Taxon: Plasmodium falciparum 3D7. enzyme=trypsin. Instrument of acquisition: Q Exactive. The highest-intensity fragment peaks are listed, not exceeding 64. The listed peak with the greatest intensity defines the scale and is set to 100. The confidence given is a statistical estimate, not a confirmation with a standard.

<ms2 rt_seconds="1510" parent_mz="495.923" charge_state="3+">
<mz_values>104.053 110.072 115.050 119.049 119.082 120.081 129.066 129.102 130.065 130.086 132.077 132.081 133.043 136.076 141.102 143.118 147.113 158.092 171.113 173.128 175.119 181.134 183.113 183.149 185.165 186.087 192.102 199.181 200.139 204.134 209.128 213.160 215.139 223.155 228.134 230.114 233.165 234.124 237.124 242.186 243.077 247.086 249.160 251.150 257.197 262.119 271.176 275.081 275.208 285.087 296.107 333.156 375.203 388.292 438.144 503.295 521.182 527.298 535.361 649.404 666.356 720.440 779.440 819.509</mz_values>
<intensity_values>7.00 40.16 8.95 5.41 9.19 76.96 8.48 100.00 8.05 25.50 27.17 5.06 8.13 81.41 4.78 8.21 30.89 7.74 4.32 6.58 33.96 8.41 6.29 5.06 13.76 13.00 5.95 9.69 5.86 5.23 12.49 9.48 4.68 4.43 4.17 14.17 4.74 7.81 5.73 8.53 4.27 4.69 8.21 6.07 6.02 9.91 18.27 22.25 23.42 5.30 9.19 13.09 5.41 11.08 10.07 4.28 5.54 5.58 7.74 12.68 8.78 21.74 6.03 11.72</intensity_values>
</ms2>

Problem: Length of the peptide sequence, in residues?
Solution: Residues: 12.

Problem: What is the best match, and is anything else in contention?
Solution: NC(+57.02)YTQVANFIKK
Chance of being right: 99%

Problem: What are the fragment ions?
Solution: 120.081: F immonium, 129.102: y1-H2O, 130.086: y1-NH3, 133.043: C(cam) immonium, 136.076: Y immonium, 147.113: y1, 247.086: a2, 257.197: y2-H2O, 275.081: b2, 275.208: y2, 333.156: internal-ANF, 375.203: internal-NFI, 388.292: y3, 438.144: b3, 503.295: internal-NFIK, 521.182: b4-H2O, 535.361: y4, 649.404: y5, 720.440: y6, 819.509: y7

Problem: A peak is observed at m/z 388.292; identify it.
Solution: The peak at m/z 388.292 belongs to y3, i.e. the last 3 residues (IKK), charge 1+.

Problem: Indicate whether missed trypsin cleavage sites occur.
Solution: Yes; the enzyme missed 1, after K11.

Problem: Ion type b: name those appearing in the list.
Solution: b2 and b3.